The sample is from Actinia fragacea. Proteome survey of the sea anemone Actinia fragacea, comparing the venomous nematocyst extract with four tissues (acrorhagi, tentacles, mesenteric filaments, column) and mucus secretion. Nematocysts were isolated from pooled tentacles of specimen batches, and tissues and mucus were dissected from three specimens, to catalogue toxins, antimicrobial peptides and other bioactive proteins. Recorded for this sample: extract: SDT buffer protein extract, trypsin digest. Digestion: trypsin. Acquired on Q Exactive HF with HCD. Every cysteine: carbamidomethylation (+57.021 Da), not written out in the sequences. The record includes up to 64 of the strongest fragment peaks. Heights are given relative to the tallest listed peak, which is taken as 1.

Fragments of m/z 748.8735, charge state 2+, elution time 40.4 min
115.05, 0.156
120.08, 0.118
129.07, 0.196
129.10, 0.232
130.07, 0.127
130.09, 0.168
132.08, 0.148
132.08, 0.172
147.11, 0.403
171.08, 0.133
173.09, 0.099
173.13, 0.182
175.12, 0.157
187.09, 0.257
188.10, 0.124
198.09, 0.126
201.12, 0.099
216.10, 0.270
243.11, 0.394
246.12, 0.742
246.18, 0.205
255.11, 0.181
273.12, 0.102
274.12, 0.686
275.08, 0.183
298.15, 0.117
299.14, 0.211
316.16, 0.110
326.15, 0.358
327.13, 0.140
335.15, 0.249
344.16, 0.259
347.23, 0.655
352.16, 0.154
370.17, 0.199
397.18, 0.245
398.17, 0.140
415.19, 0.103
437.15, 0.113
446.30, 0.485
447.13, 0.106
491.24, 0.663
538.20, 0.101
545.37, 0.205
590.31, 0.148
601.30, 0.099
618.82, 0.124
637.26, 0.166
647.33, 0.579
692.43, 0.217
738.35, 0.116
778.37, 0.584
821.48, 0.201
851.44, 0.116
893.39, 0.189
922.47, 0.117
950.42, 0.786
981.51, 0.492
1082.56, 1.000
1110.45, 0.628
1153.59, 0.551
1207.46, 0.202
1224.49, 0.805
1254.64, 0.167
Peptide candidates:
- AGNTATCEFVVTVK: 0.99
Modified residues: only the fixed ones; Explained intensity: 44%; Bonds covered: 12 of 13; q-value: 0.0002; From protein: Sushi, von Willebrand factor type A, EGF and pentraxin domain-containing protein 1-like (LOC116304347, A0A6P8IUS3); Location: 555-568; Measured neutral mass: 1495.732 Da; Residues whose order the peaks leave open: A1-G2
What each peak is:
m/z 1082.56: y9
m/z 347.23: y3
m/z 1153.59: y10
m/z 981.51: y8
m/z 446.30: y4
m/z 147.11: y1
m/z 243.11: b3
m/z 326.15: b4-H2O
m/z 344.16: b4
m/z 397.18: b5-H2O
m/z 129.10: y1-H2O
m/z 692.43: y6
m/z 246.18: y2
m/z 545.37: y5
m/z 821.48: y7
m/z 129.07: b2
m/z 255.11: int(GNT-H2O)
m/z 130.09: y1-NH3
m/z 1254.64: y11
m/z 327.13: b4-NH3
m/z 398.17: b5-NH3
m/z 618.82: y11-H2O^2
m/z 120.08: Imm-F
m/z 437.15: int(CEF)
m/z 316.16: a4
m/z 415.19: b5
m/z 273.12: int(GNT)
m/z 538.20: int(TCEF)
Apparently also in the isolation window: SWNCGDMGVGVCR (2+, m/z 749.30): y1 175.12, b2 274.12, y2 335.15, y4 491.24, y5 590.31, y6 647.33, y7 778.37, y8 893.39, y9 950.42, y10 1110.45, y11 1224.49